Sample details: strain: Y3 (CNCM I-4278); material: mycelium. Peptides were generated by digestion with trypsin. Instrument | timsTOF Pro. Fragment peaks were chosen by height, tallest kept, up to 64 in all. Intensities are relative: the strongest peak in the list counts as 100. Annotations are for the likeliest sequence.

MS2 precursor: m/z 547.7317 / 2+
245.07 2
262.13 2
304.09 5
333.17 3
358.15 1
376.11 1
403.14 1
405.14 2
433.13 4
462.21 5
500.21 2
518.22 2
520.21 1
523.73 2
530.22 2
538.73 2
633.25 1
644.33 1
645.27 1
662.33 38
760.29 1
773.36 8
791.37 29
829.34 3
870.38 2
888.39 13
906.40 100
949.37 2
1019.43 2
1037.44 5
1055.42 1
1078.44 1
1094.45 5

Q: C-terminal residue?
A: Residue: lysine (K).

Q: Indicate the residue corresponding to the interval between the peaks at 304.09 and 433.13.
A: The observed gap, 129.04, agrees with the residue mass of glutamate (E), 129.04.

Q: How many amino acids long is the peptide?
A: 10 residues.

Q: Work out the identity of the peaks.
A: 333.17 = y3 +ADK | 462.21 = y4 +E | 662.33 = y6 +LS | 791.37 = y7 +E | 906.40 = y8 +D | 1037.44 = y9 +M | 304.09 = b3 +GMD | 433.13 = b4 +E | 633.25 = b6 +LS | 773.36 = y7-H2O | 888.39 = y8-H2O | 1019.43 = y9-H2O | 405.14 = a4 | 538.73 = prec-H2O 2+ | 1094.45 = prec | 376.11 = internal MDE | 403.14 = internal SEAD

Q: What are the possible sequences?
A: GMDELSEADK (99%)

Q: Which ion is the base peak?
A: m/z 906.40 corresponds to y8, i.e. the last 8 residues (DELSEADK), charge 1+.

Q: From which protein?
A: ATP synthase subunit beta (PDIGIT_LOCUS4140, A0A9W4U8R2), residues 428 to 437.